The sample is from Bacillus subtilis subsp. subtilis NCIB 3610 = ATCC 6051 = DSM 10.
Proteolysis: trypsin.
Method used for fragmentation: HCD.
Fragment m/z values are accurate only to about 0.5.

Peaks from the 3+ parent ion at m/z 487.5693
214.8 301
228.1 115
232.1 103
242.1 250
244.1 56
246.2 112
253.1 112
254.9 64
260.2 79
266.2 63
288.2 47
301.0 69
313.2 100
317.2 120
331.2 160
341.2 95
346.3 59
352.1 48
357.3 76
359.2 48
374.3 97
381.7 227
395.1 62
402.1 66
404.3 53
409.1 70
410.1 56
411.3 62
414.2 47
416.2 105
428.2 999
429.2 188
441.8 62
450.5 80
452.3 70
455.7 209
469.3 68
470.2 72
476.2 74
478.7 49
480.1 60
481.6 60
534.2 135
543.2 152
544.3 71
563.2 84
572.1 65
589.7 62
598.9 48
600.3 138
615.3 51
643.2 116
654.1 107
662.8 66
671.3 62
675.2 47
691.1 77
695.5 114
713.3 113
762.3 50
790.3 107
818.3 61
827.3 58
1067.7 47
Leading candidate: AGVDHYFQDPVGR, probability 0.99
PTMs: none | Formula: C65H93N19O20 | Calculated monoisotopic mass: 1459.6844 Da | Mass error: +1.1 ppm | Cleavages seen: 9 of 12 | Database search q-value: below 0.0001 | Protein: Putative gamma-glutamylcyclotransferase YkqA (ykqA, P39759) | Protein positions: 145-157 | Organism: Bacillus subtilis | Order not shown by the fragments: G2-V3, D4-H5, G12-R13
Assignments: 428.2: y4, 214.8: y4 2+, 429.2: y4 13C, 331.2: y3, 543.2: y5, 643.2: b6, 228.1: b3, 695.5: y12 2+, 790.3: b7, 232.1: y2, 313.2: b6-H2O 2+ or y3-H2O, 544.3: y5 13C, 671.3: y6, 480.1: b5, 615.3: b11 2+